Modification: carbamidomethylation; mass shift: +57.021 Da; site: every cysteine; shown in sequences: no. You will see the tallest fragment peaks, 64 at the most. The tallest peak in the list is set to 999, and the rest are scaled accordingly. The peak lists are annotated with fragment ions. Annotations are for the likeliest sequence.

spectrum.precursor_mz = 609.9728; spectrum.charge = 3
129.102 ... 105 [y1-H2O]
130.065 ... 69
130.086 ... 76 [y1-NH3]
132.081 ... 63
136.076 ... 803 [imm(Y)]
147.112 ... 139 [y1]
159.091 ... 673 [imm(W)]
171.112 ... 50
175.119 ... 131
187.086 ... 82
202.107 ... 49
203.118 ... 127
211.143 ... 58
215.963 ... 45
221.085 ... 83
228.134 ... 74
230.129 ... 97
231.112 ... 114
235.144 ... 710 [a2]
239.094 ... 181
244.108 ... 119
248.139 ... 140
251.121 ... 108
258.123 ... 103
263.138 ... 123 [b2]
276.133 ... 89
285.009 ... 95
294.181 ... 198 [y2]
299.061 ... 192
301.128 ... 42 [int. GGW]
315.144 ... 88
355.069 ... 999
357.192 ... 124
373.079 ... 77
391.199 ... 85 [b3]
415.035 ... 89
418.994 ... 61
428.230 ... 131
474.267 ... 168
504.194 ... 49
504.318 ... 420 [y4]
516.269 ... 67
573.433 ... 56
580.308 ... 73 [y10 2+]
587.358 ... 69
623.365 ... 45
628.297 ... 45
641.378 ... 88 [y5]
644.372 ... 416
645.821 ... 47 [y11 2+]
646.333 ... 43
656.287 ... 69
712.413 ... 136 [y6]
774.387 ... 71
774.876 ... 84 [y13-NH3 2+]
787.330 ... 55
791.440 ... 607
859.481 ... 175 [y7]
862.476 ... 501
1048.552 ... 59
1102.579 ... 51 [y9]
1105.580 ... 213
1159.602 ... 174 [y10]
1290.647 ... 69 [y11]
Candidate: YVQFMGGWFAHPIFK
Confidence: 99%
Other possibilities: none
PTMs: none
Calculated monoisotopic mass: 1826.8967 Da
Mass error: -0.1 ppm
Intensity explained: 41%
Backbone bonds with an ion: 11 of 14
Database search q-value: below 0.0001
Species: Mus musculus
Probable second peptide in the scan: IGWAFGLGLER, 2+, precursor 609.84. Ions: 171.112 = b2, 175.119 = y1, 357.192 = b3, 428.230 = b4, 474.267 = y4, 644.372 = y6, 791.440 = y7, 862.476 = y8, 1048.552 = y9, 1105.580 = y10

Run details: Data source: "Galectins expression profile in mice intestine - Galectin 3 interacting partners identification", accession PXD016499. The origin of the sample is Mus musculus. Experimental condition: strain: C57BL/6; material: jejunum enterocytes. enzyme=trypsin. The method of fragmentation was HCD.